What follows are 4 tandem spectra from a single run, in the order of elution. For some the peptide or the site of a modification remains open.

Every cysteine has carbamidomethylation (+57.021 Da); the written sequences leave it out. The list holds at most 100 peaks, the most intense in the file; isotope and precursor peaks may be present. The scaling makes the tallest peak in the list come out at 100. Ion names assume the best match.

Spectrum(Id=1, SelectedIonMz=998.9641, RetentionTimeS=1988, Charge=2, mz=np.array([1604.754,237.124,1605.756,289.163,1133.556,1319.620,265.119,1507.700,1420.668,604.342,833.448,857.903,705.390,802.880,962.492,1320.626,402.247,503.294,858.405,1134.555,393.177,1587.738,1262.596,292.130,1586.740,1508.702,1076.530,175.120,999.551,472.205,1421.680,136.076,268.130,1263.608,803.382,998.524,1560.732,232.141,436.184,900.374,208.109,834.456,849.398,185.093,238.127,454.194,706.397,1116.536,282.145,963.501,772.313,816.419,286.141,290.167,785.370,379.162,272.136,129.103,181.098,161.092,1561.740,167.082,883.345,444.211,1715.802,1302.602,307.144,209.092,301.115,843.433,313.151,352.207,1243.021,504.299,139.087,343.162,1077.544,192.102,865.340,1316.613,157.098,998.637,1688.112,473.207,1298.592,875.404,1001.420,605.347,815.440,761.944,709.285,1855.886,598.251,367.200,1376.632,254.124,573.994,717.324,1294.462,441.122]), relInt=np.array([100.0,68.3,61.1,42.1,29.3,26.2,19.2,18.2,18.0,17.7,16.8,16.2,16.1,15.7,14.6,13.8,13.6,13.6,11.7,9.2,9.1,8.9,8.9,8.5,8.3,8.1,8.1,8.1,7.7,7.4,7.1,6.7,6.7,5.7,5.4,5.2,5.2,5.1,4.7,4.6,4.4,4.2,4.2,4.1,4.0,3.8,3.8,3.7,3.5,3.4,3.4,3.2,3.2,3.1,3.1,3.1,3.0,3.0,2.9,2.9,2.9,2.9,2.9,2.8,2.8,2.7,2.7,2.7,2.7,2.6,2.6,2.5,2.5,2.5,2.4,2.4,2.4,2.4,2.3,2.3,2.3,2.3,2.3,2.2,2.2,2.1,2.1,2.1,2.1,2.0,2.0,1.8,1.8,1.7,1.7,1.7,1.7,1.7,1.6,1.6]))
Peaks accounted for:
175.120  y_1 +R
232.141  y_2 +G
289.163  y_3 +G
402.247  y_4 +I
503.294  y_5 +T
604.342  y_6 +T
705.390  y_7 +T
833.448  y_8 +Q
962.492  y_9 +E
1076.530  y_10 +N
1133.556  y_11 +G
1262.596  y_12 +E
1319.620  y_13 +G
1420.668  y_14 +T
1507.700  y_15 +S
1604.754  y_16 +P
802.880  y_16^2+
265.119  b_2 +TY
393.177  b_3 +Q
272.136  y_3-NH3
815.440  y_8-H2O
816.419  y_8-NH3
1116.536  y_11-NH3
1302.602  y_13-NH3
1586.740  y_16-H2O
1587.738  y_16-NH3
857.903  y_17-H2O^2+
717.324  b_7-H2O
237.124  a_2
157.098  PS-CO internal
167.082  PS-H2O internal
185.093  PS internal
268.130  PST-H2O internal
286.141  PST internal
292.130  YQ internal
301.115  EGN internal
313.151  QPS internal
343.162  PSTG internal
472.205  PSTGE internal
136.076  Imm-Y
238.127  a_2 isotope
290.167  y_3 isotope
473.207  PSTGE internal isotope
504.299  y_5 isotope
605.347  y_6 isotope
706.397  y_7 isotope
803.382  y_16^2+ isotope
834.456  y_8 isotope
858.405  y_17-H2O^2+ isotope
963.501  y_9 isotope
1134.555  y_11 isotope
1263.608  y_12 isotope
1320.626  y_13 isotope
1421.680  y_14 isotope
1508.702  y_15 isotope
1605.756  y_16 isotope
ID: TYQPSTGEGNEQTTTIGGR
Estimated confidence: confident
Modifications: none; Matched intensity: 85%

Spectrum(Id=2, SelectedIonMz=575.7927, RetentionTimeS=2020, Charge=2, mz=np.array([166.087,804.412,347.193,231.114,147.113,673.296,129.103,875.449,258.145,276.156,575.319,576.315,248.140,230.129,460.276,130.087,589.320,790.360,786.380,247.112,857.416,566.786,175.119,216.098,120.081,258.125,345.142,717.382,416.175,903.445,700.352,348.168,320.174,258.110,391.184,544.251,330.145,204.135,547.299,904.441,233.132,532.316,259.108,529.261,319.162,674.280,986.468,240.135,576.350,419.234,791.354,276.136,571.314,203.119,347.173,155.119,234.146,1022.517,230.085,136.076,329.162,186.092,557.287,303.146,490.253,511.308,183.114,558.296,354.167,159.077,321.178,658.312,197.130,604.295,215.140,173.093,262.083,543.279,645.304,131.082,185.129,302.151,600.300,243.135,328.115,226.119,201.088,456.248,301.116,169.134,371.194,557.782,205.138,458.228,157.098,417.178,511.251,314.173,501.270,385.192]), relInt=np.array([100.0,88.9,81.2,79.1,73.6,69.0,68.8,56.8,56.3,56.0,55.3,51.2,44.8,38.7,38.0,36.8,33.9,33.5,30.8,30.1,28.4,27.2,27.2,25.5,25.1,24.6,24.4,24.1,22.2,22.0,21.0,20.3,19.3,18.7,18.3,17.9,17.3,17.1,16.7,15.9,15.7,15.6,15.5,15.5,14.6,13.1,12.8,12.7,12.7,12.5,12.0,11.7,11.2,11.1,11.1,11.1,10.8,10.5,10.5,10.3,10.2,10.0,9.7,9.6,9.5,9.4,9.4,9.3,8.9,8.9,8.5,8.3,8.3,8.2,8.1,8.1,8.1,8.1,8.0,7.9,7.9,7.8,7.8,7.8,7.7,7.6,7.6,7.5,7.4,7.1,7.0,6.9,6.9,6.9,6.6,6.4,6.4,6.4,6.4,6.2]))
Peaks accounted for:
147.113  y_1 +K
276.156  y_2 +E
347.193  y_3 +A
460.276  y_4 +I
589.320  y_5 +E
717.382  y_6 +Q
804.412  y_7 +S
875.449  y_8 +A
1022.517  y_9 +F
276.136  b_2 +QF
347.173  b_3 +A
129.103  y_1-H2O
130.087  y_1-NH3
258.145  y_2-H2O
571.314  y_5-H2O
700.352  y_6-NH3
258.125  b_2-H2O
259.108  b_2-NH3
329.162  b_3-H2O
330.145  b_3-NH3
544.251  b_5-H2O
673.296  b_6-H2O
674.280  b_6-NH3
786.380  b_7-H2O
857.416  b_8-H2O
986.468  b_9-H2O
248.140  a_2
566.786  precursor-H2O^2+
131.082  AS-CO internal
159.077  AS internal
173.093  AE-CO internal
185.129  IA internal
201.088  AE internal
215.140  EI-CO internal
216.098  SQ internal
243.135  EI internal
258.110  QE internal
314.173  EIA internal
345.142  SQE internal
371.194  QEI internal
416.175  ASQE internal
458.228  SQEI internal
120.081  Imm-F
417.178  ASQE internal isotope
ID: QFASQEIAEK
Estimated confidence: possible
Runners-up: QFASQELAEK (possible)

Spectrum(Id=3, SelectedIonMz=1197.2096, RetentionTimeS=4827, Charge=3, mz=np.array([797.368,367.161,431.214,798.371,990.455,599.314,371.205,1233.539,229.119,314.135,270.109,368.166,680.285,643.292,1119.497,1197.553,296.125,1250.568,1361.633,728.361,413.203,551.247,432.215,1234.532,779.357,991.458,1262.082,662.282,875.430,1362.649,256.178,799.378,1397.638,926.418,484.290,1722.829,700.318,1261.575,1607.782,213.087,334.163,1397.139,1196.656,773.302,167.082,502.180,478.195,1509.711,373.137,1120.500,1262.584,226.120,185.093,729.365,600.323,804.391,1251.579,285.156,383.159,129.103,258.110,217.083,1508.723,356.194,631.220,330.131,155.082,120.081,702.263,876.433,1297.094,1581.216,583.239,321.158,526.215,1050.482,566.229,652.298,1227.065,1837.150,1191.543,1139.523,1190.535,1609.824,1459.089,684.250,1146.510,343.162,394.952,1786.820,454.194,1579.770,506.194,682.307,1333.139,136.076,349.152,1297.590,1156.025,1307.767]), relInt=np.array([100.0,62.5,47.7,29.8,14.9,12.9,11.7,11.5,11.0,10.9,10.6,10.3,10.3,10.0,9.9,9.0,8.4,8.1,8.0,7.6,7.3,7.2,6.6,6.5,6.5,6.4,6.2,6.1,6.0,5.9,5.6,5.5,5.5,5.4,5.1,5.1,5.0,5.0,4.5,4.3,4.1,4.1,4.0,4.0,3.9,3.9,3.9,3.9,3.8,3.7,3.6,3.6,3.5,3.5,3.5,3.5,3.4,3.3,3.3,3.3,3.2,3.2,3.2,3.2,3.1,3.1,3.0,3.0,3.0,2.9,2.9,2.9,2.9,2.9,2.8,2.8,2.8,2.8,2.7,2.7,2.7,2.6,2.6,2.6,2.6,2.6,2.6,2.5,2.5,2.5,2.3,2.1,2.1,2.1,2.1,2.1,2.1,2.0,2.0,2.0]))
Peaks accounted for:
334.163  y_3 +SEV
431.214  y_4 +P
643.292  y_6 +PD
700.318  y_7 +G
797.368  y_8 +P
926.418  y_9 +E
1139.523  y_12 +AAA
256.178  b_2 +RV
371.205  b_3 +D
484.290  b_4 +I
599.314  b_5 +D
728.361  b_6 +E
875.430  b_7 +F
990.455  b_8 +D
1119.497  b_9 +E
1233.539  b_10 +N
1361.633  b_11 +K
1508.723  b_12 +F
1607.782  b_13 +V
804.391  b_13^2+
1722.829  b_14 +D
1190.535  b_20^2+
1261.575  b_22^2+ +AA
1297.094  b_23^2+ +A
1397.139  b_25^2+ +AE
229.119  y_2-H2O
413.203  y_4-H2O
682.307  y_7-H2O
779.357  y_8-H2O
1050.482  y_11-H2O
1227.065  y_24-H2O^2+
120.081  b_2-NH3^2+
551.247  b_9-H2O^2+
1146.510  b_19-NH3^2+
1191.543  precursor-NH3^3+
155.082  PG internal
167.082  PS-H2O internal
185.093  PS internal
213.087  PD internal
217.083  SE internal
258.110  EQ internal
270.109  GPD internal
285.156  AAAA internal
296.125  PSE-H2O internal
314.135  PSE internal
330.131  EEA internal
343.162  EAAA internal
367.161  PGPD internal
373.137  DEQ internal
502.180  DEQE internal
506.194  FDEN internal
526.215  PDPSE internal
368.166  PGPD internal isotope
432.215  y_4 isotope
600.323  b_5 isotope
729.365  b_6 isotope
798.371  y_8 isotope
799.378  y_8 2nd isotope
876.433  b_7 isotope
991.458  b_8 isotope
1120.500  b_9 isotope
1262.082  b_22^2+ isotope
1262.584  b_22^2+ 2nd isotope
1297.590  b_23^2+ isotope
1397.638  b_25^2+ isotope
ID: RVDIDEFDENKFVDEQEEAAAAAAEPGPDPSEV
Estimated confidence: confident
Modifications: none; Matched intensity: 82%

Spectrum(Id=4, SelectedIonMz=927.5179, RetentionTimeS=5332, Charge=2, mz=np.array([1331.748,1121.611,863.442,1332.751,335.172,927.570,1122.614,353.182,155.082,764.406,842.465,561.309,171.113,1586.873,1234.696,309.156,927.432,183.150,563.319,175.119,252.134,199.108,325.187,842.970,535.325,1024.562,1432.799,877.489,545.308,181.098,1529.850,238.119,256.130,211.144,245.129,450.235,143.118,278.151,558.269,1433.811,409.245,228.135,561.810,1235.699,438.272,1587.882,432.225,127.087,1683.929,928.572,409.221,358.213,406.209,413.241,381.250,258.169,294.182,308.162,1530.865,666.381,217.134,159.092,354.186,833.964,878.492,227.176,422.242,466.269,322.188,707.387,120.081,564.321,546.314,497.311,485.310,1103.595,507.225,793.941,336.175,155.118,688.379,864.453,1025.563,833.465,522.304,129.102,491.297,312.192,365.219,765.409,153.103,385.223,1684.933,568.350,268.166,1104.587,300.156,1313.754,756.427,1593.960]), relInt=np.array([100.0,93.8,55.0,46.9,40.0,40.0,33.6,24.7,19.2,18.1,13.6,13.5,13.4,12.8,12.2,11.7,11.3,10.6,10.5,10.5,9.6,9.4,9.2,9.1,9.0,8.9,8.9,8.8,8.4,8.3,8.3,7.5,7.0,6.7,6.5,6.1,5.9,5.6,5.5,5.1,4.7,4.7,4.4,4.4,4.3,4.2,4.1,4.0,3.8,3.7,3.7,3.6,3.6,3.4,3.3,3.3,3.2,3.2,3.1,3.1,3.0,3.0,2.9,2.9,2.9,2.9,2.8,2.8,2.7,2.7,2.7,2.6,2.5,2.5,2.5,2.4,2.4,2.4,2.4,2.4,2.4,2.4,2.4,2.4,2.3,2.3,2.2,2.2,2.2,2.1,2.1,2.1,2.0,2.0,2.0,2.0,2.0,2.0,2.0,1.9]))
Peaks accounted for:
175.119  y_1 +R
322.188  y_2 +F
409.221  y_3 +S
522.304  y_4 +L
707.387  y_6 +NA
764.406  y_7 +G
877.489  y_8 +L
1024.562  y_9 +F
1121.611  y_10 +P
561.309  y_10^2+
1234.696  y_11 +L
1331.748  y_12 +P
666.381  y_12^2+
1432.799  y_13 +T
1529.850  y_14 +P
1586.873  y_15 +G
793.941  y_15^2+
1683.929  y_16 +P
842.465  y_16^2+
171.113  b_2 +GI
268.166  b_3 +P
325.187  b_4 +G
422.242  b_5 +P
1103.595  y_10-H2O
756.427  y_14-H2O^2+
833.465  y_16-H2O^2+
153.103  b_2-H2O
143.118  a_2
127.087  PG-CO internal
155.082  PG internal
181.098  PT-H2O internal
183.150  IP-CO internal
199.108  PT internal
211.144  IP internal
217.134  PF-CO internal
238.119  GPT-H2O internal
245.129  PF internal
252.134  PGP internal
256.130  GPT internal
294.182  TPL-H2O internal
312.192  TPL internal
353.182  PGPT internal
358.213  LPF internal
365.219  IPGP internal
409.245  PTPL internal
432.225  FLGN internal
450.235  PGPTP internal
563.319  PGPTPL internal
568.350  PLPFL internal
120.081  Imm-F
354.186  PGPT internal isotope
561.810  y_10^2+ isotope
564.321  PGPTPL internal isotope
765.409  y_7 isotope
833.964  y_16-H2O^2+ isotope
842.970  y_16^2+ isotope
878.492  y_8 isotope
1025.563  y_9 isotope
1122.614  y_10 isotope
1235.699  y_11 isotope
1332.751  y_12 isotope
1433.811  y_13 isotope
1530.865  y_14 isotope
1587.882  y_15 isotope
1684.933  y_16 isotope
ID: GIPGPTPLPFLGNALSFR
Estimated confidence: confident
Modifications: none; Matched intensity: 72%

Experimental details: organism=Homo sapiens. Conditions of this sample: clinical group: histologically normal; time: fetal; material: liver; extract: basic reversed-phase peptide fractionation; method: basic reversed-phase fractionation, LTQ Orbitrap Elite; fraction: 05. Peptides were fragmented with HCD.